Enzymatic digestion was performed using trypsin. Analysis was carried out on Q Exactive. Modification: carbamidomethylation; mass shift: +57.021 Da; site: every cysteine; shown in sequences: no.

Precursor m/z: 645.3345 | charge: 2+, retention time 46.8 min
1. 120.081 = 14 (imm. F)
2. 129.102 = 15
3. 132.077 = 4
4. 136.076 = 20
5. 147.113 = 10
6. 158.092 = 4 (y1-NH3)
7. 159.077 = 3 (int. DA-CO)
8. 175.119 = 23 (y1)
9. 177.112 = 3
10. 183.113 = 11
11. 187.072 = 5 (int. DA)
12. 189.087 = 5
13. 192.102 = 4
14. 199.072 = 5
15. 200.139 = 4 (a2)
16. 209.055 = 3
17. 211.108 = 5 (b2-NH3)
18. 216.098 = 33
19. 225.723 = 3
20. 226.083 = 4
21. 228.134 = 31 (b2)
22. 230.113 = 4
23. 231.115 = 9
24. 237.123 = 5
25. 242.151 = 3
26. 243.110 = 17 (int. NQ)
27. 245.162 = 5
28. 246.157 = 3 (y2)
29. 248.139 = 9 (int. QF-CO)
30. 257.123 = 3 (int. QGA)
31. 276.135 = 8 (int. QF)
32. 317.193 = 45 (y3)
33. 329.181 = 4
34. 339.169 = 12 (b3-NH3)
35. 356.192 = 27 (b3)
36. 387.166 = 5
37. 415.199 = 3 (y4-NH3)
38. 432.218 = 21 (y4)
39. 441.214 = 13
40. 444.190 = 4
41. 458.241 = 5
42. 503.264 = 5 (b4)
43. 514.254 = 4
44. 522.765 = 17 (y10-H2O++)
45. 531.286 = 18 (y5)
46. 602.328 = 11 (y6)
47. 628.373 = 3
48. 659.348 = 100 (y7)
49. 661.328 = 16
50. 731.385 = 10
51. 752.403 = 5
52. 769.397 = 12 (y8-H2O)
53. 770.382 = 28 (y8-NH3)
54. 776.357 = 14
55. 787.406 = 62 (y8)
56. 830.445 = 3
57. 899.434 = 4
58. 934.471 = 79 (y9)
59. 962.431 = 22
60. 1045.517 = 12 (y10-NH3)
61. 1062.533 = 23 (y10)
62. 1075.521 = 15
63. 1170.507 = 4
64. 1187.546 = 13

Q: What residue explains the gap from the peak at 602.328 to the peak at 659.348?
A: gap=57.020; residue=glycine (G); residue mass=57.021

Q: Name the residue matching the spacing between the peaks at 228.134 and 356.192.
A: Measured gap 128.058 versus residue mass 128.059: a match to glutamine (Q).

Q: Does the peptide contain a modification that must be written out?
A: No, there is none to report.

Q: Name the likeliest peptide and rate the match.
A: LNQFQGAVDAAR (prob. 99%)

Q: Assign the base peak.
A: Ion: y7. m/z: 659.348. Corresponds to the last 7 residues (GAVDAAR), charge 1+.

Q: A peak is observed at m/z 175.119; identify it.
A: The signal at m/z 175.119 is annotated y1: the last residue (R), charge 1+.